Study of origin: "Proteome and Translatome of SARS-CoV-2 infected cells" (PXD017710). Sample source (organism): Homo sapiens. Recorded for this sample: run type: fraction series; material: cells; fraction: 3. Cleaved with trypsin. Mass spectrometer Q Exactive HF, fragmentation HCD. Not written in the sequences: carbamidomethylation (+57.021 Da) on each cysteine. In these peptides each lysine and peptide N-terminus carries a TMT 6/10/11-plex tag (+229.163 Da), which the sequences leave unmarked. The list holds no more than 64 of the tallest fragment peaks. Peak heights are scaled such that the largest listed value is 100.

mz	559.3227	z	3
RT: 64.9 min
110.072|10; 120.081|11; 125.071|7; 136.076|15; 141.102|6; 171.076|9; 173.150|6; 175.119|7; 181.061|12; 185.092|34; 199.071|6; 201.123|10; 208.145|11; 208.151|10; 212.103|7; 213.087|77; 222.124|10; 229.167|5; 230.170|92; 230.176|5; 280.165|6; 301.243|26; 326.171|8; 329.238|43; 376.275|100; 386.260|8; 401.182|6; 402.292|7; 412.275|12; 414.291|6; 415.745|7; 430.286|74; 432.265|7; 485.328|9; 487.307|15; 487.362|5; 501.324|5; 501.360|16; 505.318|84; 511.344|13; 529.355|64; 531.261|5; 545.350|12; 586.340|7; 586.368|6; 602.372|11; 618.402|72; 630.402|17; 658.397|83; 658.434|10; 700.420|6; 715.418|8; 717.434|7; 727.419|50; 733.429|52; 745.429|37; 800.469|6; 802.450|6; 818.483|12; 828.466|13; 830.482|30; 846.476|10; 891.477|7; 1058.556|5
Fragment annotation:
185.09,PD-28 internal
201.12,TV internal
213.09,PD internal
230.17,intact tag
301.24,a1
326.17,PDL internal
329.24,b1
376.28,y1
402.29,a2
412.28,b2-18
415.75,y5(2+)
430.29,b2
487.31,y2-18
501.36,a3
505.32,y2
511.34,b3-18
529.36,b3
618.40,y3
630.40,a4
658.40,b4
715.42,y4-18
717.43,a5
727.42,b5-18
733.43,y4
745.43,b5
818.48,a6
828.47,b6-18
830.48,y5
846.48,b6
1058.56,b8
Rank 1: VTVESTPDLEK
Probability correct: 0.99
PTMs: only the fixed ones | Elemental formula: C68[13C]8H128N14[15N]2O25 | Monoisotopic mass: 1674.9446 Da | Explained intensity: 80% | Source protein: Ensconsin (MAP7, Q14244) | Residues: 668-678 | Observed mass: 1674.946 Da